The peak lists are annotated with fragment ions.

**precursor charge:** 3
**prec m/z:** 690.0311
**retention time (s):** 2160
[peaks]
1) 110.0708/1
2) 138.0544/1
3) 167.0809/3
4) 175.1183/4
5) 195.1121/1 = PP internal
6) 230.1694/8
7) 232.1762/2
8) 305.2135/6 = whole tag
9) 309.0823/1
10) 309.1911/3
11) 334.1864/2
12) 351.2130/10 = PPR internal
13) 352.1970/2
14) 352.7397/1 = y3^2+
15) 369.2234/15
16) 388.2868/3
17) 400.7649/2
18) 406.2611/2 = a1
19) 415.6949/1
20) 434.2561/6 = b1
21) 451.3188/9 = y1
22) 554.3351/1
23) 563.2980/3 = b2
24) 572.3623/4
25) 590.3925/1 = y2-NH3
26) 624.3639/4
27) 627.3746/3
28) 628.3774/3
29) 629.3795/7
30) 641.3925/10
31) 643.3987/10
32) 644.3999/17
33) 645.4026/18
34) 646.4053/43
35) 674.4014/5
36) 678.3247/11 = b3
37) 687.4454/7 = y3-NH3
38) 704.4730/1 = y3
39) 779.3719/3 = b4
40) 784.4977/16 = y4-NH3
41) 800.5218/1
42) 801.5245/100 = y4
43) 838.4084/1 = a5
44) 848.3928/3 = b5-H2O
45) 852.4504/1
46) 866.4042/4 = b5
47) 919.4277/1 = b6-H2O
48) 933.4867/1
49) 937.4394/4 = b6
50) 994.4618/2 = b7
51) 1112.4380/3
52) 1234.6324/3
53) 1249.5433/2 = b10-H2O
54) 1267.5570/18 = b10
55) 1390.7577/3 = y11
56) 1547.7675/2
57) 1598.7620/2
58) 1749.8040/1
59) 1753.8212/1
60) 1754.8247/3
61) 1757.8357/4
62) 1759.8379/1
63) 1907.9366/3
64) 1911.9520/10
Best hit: [TMTpro]-EEDTSAGTGDPPRK[TMTpro], probability 99%
Mods: a TMTpro tag on the N-terminus and a TMTpro tag on K14
Molecular formula: C74[13C]14H144N20[15N]4O32
Theoretical neutral mass: 2067.0730 Da
Cleavages seen: 10 of 13
Protein: Ubiquitin carboxyl-terminal hydrolase 5 (Usp5, P56399)
Neutral mass: 2067.071 Da
Residues whose order the peaks leave open: T8-D10, P12-R13

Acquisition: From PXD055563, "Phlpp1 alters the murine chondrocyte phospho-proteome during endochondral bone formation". Sample species: Mus musculus. The sample: material: chondrocytes; extract: total protein (unenriched); fraction: 12. Enzyme used for proteolysis: trypsin. Acquired on Orbitrap Fusion Lumos.